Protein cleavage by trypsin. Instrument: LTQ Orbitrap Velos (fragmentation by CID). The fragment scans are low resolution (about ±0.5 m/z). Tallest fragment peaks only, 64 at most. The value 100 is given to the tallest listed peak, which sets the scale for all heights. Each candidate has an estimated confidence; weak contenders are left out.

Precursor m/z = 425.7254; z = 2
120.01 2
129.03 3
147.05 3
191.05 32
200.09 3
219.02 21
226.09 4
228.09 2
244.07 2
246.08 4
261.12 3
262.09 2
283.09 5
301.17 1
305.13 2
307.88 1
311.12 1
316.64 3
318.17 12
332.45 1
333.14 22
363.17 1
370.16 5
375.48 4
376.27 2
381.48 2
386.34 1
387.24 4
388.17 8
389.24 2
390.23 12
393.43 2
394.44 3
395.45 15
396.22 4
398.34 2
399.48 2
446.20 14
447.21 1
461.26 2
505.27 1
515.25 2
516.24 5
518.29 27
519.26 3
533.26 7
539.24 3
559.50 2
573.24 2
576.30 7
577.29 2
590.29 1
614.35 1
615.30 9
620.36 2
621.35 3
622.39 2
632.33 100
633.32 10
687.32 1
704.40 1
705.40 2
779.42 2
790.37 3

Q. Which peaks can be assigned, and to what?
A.
  147.05 y1 +K
  261.12 y2 +N
  318.17 y3 +G
  518.29 y5 +IS
  632.33 y6 +N
  316.64 y6²⁺
  779.42 y7 +F
  390.23 y7²⁺
  219.02 b2 +AF
  333.14 b3 +N
  446.20 b4 +I
  533.26 b5 +S
  129.03 y1-H2O
  387.24 y4-H2O
  388.17 y4-NH3
  615.30 y6-NH3
  515.25 b5-H2O
  516.24 b5-NH3
  573.24 b6-NH3
  191.05 a2
  120.01 imm(F)
  389.24 y4-NH3 iso1
  447.21 b4 iso1
  519.26 y5 iso1
  633.32 y6 iso1

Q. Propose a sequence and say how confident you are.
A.
1. AFNISGNK (99%)

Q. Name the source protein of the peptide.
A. DUF1410 domain-containing protein (mhp446, Q600K9, Mesomycoplasma hyopneumoniae), residues 534 to 541.